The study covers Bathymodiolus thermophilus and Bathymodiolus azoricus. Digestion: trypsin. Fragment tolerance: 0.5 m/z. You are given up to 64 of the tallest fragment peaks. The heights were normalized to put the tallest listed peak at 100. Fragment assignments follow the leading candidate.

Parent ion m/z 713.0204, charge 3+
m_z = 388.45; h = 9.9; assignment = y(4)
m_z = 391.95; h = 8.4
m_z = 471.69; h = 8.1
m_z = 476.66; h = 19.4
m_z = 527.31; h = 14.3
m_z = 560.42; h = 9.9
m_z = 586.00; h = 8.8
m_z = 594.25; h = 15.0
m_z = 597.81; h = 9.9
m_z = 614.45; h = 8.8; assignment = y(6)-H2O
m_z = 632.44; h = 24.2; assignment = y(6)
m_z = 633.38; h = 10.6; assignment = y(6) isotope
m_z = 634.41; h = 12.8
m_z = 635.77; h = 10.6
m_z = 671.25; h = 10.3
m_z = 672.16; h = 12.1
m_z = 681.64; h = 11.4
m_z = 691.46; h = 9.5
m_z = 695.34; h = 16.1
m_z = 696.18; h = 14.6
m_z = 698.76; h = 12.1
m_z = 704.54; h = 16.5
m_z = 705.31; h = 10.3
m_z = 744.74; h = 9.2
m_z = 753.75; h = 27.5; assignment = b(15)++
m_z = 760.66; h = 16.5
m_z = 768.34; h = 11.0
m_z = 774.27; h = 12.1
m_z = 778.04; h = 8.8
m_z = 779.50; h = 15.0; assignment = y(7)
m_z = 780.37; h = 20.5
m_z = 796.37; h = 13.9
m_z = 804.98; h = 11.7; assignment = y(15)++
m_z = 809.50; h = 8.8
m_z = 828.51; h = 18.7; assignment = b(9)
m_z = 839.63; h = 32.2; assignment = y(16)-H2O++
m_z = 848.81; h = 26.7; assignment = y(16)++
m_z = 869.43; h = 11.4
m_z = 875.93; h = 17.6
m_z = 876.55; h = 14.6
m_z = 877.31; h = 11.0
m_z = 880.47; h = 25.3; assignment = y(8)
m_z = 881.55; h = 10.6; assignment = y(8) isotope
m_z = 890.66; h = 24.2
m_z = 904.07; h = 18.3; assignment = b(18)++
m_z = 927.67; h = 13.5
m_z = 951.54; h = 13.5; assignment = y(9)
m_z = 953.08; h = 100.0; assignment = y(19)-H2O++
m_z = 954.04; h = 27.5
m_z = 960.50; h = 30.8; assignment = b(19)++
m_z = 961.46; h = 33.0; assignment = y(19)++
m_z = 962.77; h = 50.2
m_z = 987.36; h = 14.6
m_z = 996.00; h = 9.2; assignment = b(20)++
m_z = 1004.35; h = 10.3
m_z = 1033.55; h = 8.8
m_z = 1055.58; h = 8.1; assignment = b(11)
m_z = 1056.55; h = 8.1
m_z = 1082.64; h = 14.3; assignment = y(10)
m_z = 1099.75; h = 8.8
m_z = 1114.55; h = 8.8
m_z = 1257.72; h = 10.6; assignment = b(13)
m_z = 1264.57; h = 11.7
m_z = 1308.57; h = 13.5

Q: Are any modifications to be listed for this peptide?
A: None to report.

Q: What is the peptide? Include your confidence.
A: TIGGISPDSNLMATFDEGIAK
Conf.: 0.99
Could also be: -

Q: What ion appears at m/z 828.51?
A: Ion: b(9). m/z: 828.51. Corresponds to the first 9 residues (TIGGISPDS), charge 1+.

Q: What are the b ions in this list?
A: b9, b11, b13, b15, b18, b19 and b20.

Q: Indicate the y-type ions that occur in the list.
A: y4, y6, y7, y8, y9, y10, y15, y16 and y19.

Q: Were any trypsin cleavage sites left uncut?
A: No missed cleavages.